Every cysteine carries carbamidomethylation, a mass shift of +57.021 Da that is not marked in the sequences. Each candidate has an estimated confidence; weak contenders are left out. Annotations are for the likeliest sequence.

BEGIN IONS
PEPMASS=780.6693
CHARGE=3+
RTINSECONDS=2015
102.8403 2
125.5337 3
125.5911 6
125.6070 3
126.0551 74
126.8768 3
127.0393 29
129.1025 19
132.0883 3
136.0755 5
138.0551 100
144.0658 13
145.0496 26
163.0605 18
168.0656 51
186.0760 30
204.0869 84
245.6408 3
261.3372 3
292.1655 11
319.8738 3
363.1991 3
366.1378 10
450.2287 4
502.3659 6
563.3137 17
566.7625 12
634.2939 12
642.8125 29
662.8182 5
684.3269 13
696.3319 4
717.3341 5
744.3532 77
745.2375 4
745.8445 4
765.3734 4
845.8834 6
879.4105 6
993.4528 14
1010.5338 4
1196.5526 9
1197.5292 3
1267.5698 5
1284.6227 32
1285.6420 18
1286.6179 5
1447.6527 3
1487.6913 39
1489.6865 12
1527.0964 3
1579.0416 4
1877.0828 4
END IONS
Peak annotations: 138.06 = oxonium HexNAc fragment, 204.09 = oxonium HexNAc, 744.35 = Y1++, 168.07 = oxonium HexNAc-2H2O, 1487.69 = Y1, 1284.62 = Y0, 186.08 = oxonium HexNAc-H2O, 642.81 = Y0++, 563.31 = y5, 993.45 = y9, 144.07 = oxonium HexNAc fragment, 292.17 = b2, 366.14 = oxonium HexHexNAc, 879.41 = y8, 845.88 = Y2++, 136.08 = immonium Y, 450.23 = y4, 765.37 = y7, 363.20 = y3
Proposed sequence: YKN[Glycan:HexNAc2Hex4]NSDISSTR picked at isotope +1
Certainty: 90%
Formula: C92H151N19O51; Monoisotopic mass: 2337.9806 Da; Matched intensity: 62%; Taxon: Homo sapiens; Neutral mass: 2338.986 Da (M+1 peak); Order taken from the database: Y1-K2, S5-D6, S9-R11

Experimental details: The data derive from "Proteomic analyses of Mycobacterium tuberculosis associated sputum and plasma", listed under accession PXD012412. Species in the dataset: Mycobacterium tuberculosis and Homo sapiens. Proteins digested by filter-aided sample preparation (FASP) with trypsin; shotgun LC-MS/MS on an Ultimate 3000 nano-LC coupled to a Q Exactive mass spectrometer, data-dependent acquisition. Conditions of this sample: extract: FASP tryptic digest. enzyme=trypsin. Instrument: Q Exactive; fragmentation: HCD.